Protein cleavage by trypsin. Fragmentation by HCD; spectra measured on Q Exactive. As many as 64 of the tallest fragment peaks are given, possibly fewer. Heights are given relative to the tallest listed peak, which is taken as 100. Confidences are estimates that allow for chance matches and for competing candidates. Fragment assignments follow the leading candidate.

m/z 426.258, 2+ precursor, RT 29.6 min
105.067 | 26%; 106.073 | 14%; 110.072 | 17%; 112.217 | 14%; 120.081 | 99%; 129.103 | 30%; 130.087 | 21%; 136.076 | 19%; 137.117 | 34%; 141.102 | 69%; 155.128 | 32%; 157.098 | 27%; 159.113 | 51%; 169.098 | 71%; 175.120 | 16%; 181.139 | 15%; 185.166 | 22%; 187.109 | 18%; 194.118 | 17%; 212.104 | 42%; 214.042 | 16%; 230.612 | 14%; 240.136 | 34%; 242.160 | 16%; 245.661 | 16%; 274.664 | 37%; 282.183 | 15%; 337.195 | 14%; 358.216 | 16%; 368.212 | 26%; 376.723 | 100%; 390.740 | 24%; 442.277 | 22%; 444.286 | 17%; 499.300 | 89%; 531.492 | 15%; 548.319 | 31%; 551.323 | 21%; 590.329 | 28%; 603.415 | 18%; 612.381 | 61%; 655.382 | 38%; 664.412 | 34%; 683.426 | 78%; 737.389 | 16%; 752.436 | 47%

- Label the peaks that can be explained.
  175.120 y1 +R, 442.277 y4 +PAV, 499.300 y5 +G, 612.381 y6 +L, 683.426 y7 +A, 390.740 y8^2+ +P, 169.098 b2 +AP, 240.136 b3 +A, 141.102 a2, 282.183 int(PAL)

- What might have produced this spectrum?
  APALGPAVR
Reliability: 0.99
Alternative assignments: nothing close

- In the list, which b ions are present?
  b2 and b3.

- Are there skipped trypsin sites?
  Missed sites: 0.

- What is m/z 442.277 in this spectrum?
  For m/z 442.277, the assignment is y4: the last 4 residues (PAVR), charge 1+.

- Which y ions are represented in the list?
  y1, y4, y5, y6, y7 and y8.